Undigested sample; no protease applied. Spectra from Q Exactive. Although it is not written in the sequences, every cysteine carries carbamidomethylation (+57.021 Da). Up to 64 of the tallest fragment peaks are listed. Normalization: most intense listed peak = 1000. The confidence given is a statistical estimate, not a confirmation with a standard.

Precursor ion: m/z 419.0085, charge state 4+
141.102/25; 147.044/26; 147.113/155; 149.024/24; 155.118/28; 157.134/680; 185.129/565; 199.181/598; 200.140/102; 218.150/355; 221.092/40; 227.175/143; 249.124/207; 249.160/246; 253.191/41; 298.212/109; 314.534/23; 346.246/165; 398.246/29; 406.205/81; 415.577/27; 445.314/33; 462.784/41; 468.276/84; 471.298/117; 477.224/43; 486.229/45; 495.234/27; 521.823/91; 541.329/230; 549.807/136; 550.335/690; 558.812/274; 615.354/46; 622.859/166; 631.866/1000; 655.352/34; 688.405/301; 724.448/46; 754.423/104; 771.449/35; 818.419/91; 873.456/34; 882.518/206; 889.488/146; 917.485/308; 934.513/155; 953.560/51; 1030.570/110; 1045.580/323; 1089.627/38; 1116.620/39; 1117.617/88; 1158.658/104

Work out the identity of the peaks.
147.113 y1 +K | 218.150 y2 +A | 346.246 y3 +K | 445.314 y4 +V | 471.298 y9++ | 314.534 y9+++ | 521.823 y10++ +T | 550.335 y11++ +G | 631.866 y12++ +Y | 688.405 y13++ +I | 185.129 b2 +LA | 298.212 b3 +L | 200.140 y2-H2O | 462.784 y9-NH3++ | 541.329 y11-H2O++ | 622.859 y12-H2O++ | 157.134 a2 | 199.181 internal-LI-CO | 221.092 internal-YG | 227.175 internal-LI

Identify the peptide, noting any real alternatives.
LALIYGTPRAATVKAK, 99%